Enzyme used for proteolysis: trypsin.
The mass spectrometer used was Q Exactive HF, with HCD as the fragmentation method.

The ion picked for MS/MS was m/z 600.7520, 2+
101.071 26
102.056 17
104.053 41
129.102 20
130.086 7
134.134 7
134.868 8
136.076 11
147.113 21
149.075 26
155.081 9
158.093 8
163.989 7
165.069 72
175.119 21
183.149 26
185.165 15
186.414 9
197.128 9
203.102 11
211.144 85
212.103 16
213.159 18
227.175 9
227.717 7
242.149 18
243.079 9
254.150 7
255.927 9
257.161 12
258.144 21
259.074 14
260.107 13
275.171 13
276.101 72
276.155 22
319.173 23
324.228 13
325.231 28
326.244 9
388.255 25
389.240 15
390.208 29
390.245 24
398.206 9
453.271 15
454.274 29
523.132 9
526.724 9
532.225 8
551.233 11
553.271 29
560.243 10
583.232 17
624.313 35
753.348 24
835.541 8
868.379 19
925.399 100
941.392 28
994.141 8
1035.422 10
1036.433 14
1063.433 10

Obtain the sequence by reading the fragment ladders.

Precursor neutral mass is 1199.489 Da (m/z 600.7520, charge state 2+).

The y-ion series, read from the C-terminus, with a start of 19.018 (water plus a proton):
y1 175.119: +156.101 = R
y3 319.173: +144.054 = a gap (could be G + S, in either order)
y4 390.208: +71.035 = A
y5 553.271: +163.063 = Y
y6 624.313: +71.042 = A
y7 753.348: +129.035 = E
y8 868.379: +115.031 = D
y9 925.399: +57.020 = G
Beyond the last y ion, up to the whole peptide (MH+): 275.10 = a gap (could be M(+15.99) + Q, in either order)

Putting the steps together: (275.10 Da)GDEAYA(144.054 Da)R. This is not a full sequence.

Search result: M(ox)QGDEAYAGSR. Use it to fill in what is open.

M(ox)Q weighs 275.094, for the gap of 275.10.
GS weighs 144.053, for the gap of 144.054.
The whole peptide comes to 1199.488 Da, against 1199.489 measured.

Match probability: 99%
Assignments: 101.071 Imm-Q, 102.056 Imm-E, 104.053 Imm-M, 136.076 Imm-Y, 158.093 y1-NH3, 175.119 y1, 212.103 b2-CH4SO, 259.074 b2-NH3, 276.101 b2, 319.173 y3, 390.208 y4, 553.271 y5, 624.313 y6, 753.348 y7, 868.379 y8, 925.399 y9, 1036.433 y10-NH3